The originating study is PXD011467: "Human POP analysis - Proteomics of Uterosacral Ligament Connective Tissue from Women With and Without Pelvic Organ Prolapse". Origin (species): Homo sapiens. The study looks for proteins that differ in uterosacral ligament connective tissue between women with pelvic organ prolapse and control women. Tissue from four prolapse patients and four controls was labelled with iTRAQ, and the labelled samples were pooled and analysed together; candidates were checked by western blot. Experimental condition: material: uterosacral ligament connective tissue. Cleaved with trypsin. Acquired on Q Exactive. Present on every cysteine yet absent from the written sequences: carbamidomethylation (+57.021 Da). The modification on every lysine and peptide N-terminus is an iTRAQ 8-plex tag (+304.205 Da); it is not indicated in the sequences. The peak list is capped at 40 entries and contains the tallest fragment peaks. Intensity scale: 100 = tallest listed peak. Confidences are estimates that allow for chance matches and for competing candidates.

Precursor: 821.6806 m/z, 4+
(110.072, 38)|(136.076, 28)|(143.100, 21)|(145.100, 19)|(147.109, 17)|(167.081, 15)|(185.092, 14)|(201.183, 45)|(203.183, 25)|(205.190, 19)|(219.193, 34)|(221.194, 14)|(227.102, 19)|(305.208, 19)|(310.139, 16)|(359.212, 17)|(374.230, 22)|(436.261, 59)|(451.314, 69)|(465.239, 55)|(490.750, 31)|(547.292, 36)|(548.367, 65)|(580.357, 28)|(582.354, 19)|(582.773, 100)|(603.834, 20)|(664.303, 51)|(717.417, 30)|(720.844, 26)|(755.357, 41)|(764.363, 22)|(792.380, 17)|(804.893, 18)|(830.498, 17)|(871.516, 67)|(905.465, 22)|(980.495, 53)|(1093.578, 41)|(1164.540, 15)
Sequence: RMPCAEDYLSVVLN(deam)QLCVLHEK
Estimated confidence: 45%
Competing matches: RMPCAEDYLSVVLNQ(deam)LCVLHEK (25%); RMPCAEDYLSVVLNQLCVLHEK at M+1 (15%); other (15%)
Source protein: Albumin (ALB, P02768)
Protein's organism: Homo sapiens
Measured neutral mass: 3282.693 Da
Fragment matches under the best match: 582.773 = b(7)++, 451.314 = y(1)+, 664.303 = b(8)++, 755.357 = b(10)-H2O++, 110.072 = H immonium, 717.417 = y(3)+, 580.357 = y(2)+, 136.076 = Y immonium, 720.844 = b(9)++, 764.363 = b(10)++, 305.208 = whole tag, 804.893 = b(11)-H2O++, 359.212 = y(3)++, 830.498 = y(4)+, 1164.540 = b(7)+